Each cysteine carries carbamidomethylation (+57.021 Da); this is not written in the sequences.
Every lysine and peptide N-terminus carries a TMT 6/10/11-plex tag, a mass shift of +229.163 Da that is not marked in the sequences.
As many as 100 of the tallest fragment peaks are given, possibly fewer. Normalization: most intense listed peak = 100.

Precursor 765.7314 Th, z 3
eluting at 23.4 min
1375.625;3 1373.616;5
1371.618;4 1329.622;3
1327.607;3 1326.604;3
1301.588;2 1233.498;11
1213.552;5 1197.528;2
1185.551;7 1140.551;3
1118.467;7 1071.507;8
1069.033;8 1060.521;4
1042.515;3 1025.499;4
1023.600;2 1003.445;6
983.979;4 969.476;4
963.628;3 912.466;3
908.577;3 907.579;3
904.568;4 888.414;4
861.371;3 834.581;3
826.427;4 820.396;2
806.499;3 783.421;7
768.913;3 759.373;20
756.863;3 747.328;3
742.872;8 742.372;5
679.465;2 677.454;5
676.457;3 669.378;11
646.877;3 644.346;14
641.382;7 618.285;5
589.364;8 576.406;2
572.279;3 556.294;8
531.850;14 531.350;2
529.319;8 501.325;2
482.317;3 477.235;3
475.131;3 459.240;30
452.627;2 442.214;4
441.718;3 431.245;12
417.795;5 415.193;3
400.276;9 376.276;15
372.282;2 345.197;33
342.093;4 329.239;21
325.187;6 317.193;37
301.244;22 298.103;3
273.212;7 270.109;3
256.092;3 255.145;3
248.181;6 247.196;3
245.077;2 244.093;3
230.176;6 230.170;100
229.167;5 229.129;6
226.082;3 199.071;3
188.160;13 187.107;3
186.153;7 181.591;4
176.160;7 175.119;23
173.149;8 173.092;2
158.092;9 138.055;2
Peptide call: VAEDDEDDDVETKK
Estimated confidence: 99%
Mass error: -0.4 ppm | Backbone bonds with an ion: 12 of 13 | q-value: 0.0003 | Precursor neutral mass: 2294.172 Da | Order not fixed by the main ion series: T12-K13
Marked peaks: 376.28 (y1 +K), 834.58 (y3 +TK), 417.80 (y3 2+), 963.63 (y4 +E), 482.32 (y4 2+), 531.85 (y5 2+ +V), 589.36 (y6 2+ +D), 646.88 (y7 2+ +D), 768.91 (y9 2+ +ED), 826.43 (y10 2+ +D), 983.98 (y13 2+ +AED), 329.24 (b1 +V), 400.28 (b2 +A), 529.32 (b3 +E), 644.35 (b4 +D), 759.37 (b5 +D), 888.41 (b6 +E), 1003.45 (b7 +D), 1118.47 (b8 +D), 1233.50 (b9 +D), 301.24 (a1), 372.28 (a2), 501.33 (a3), 475.13 (int DDED), 230.17 (cleaved tag)

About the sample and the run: Species sampled: Rattus norvegicus. Sample conditions: material: whole brain. Digestion of the proteins employed trypsin. Fragment spectra were generated by HCD and measured on Orbitrap Fusion.